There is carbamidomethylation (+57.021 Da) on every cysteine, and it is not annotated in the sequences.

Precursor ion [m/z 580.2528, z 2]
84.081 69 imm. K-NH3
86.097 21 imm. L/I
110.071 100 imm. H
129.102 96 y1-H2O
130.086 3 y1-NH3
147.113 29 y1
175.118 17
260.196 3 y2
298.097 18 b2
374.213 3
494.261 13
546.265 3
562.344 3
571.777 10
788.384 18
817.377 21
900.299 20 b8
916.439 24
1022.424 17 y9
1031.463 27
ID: HCDCGAQAIK
Confidence in the match: very likely
PTMs: only the fixed ones
Elemental formula: C45H74N16O16S2
Precursor mass error: +0.0 ppm
Backbone bonds with an ion: 4 of 9
From protein: Secreted protein (PP_5525, A0A140FW79)
Protein's organism: Pseudomonas putida
Measured neutral mass: 1158.491 Da
Order not fixed by the main ion series: D3-A8
Another precursor seems to contribute: KDVGVDGDAQR (2+, m/z 580.29): y1 175.118, y3 374.213, y5 546.265, y8 817.377, y9 916.439

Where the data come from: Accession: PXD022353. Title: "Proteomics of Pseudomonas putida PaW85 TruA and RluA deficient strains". Sample organism: Pseudomonas putida KT2440. Conditions of this sample: strain: PaW85 (KT2440 isogenic); material: whole cells; genotype: wild type; medium: M9 glucose + casamino acids; time: mid-log phase. The digestion used trypsin. Run on LTQ Orbitrap XL.